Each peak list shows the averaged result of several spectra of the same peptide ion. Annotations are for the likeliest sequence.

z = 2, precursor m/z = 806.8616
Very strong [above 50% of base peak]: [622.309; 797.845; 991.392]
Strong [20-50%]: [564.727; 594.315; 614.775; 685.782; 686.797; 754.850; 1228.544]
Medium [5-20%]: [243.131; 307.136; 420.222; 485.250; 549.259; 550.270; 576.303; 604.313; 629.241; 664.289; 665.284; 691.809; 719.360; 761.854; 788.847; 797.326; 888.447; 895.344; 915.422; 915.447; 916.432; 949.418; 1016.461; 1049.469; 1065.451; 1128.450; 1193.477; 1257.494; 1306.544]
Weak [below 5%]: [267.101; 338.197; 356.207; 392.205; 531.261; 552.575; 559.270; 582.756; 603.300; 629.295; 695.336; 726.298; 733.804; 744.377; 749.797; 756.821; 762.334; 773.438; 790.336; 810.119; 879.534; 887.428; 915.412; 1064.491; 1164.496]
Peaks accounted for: 307.136 -> y2, 420.222 -> y3, 549.259 -> y4, 664.289 -> y5, 991.392 -> y8, 1128.450 -> y9, 564.727 -> y9^2+, 1257.494 -> y10, 629.241 -> y10^2+, 685.782 -> y11^2+, 243.131 -> b2, 356.207 -> b3, 485.250 -> b4, 622.309 -> b5, 719.360 -> b6, 949.418 -> b8, 1193.477 -> b10, 1306.544 -> b11, 733.804 -> b12^2+, 531.261 -> y4-H2O, 338.197 -> b3-H2O, 604.313 -> b5-H2O, 594.315 -> a5, 797.845 -> prec-H2O^2+, 267.101 -> int. EH, 550.270 -> y4 iso1, 665.284 -> y5 iso1
Ranked matches:
1) ELLEHPDDDELC(cam)K, 99%
PTMs: carbamidomethylation on C12
Formula: C67H105N17O27S
Explained intensity: 63%
Cleavages seen: 10 of 12
Order not fixed by the main ion series: E1-L2

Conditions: Sampled organism(s): Zea mays. Ions fragmented via CID.